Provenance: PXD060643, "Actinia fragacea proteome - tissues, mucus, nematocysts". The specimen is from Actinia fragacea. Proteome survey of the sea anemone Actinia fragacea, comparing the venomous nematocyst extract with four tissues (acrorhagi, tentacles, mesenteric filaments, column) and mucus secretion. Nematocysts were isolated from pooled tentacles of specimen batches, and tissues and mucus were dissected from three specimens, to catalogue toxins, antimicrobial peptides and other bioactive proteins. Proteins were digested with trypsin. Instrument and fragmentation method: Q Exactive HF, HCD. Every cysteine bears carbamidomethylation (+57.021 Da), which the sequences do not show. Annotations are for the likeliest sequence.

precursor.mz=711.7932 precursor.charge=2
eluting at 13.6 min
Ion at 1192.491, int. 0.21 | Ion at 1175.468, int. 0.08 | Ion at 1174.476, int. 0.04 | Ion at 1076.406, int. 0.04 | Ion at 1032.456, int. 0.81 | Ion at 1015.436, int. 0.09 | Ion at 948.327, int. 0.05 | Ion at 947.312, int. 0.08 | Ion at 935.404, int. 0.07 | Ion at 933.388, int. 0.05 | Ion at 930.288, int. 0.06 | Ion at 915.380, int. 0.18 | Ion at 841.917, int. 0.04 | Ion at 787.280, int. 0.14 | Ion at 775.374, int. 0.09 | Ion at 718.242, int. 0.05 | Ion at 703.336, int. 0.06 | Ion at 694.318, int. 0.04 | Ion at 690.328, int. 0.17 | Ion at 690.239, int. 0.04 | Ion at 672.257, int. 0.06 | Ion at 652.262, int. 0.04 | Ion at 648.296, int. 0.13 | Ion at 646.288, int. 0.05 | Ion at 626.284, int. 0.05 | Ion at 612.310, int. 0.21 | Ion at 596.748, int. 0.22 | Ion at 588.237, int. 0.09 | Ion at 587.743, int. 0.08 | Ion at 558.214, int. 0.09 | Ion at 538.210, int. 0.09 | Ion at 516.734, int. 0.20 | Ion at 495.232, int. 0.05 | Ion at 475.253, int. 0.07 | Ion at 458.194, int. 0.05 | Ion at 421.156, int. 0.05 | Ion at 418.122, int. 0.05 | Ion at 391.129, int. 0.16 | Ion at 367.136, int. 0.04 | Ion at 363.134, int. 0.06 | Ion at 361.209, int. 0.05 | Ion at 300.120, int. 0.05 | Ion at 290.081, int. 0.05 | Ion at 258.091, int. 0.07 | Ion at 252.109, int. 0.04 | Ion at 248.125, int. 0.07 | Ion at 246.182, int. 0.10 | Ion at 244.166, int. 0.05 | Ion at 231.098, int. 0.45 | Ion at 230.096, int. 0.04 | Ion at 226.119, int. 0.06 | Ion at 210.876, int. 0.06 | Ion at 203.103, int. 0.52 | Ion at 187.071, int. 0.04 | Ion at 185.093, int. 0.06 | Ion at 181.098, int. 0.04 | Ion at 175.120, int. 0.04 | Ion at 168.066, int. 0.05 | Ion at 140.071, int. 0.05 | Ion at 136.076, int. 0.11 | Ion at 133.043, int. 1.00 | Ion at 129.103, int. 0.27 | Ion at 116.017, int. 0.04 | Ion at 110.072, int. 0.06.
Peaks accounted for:
y2: 246.18
y3: 361.21
y4: 475.25
y5: 612.31
y6: 775.37
y7: 935.40
y8: 1032.46
y8++: 516.73
y9: 1192.49
y9++: 596.75
b2: 231.10
b3: 391.13
b7: 948.33
y8-NH3: 1015.44
y9-H2O: 1174.48
y9-NH3: 1175.47
y9-H2O++: 587.74
y9-NH3++: 588.24
y10-H2O++: 652.26
a2: 203.10
a3: 363.13
int CP-CO: 230.10
int HN: 252.11
int CP: 258.09
int EC: 290.08
int HND: 367.14
int CPC: 418.12
int PCY: 421.16
int HNDK: 495.23
int PCYH: 558.21
int PCYHN: 672.26
int PCYHND: 787.28
Imm-H: 110.07
Imm-C(cam): 133.04
Imm-Y: 136.08
Leading candidate: TECPCYHNDKV
Certainty: 99%
Could also be: none in contention
Formula: C58H87N17O21S2
Monoisotopic mass: 1421.5704 Da
Intensity explained: 73%
Backbone bonds with an ion: 8 of 10
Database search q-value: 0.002
Measured neutral mass: 1421.572 Da
Termini: one end was not made by the enzyme
Order taken from the database: T1-E2, K10-V11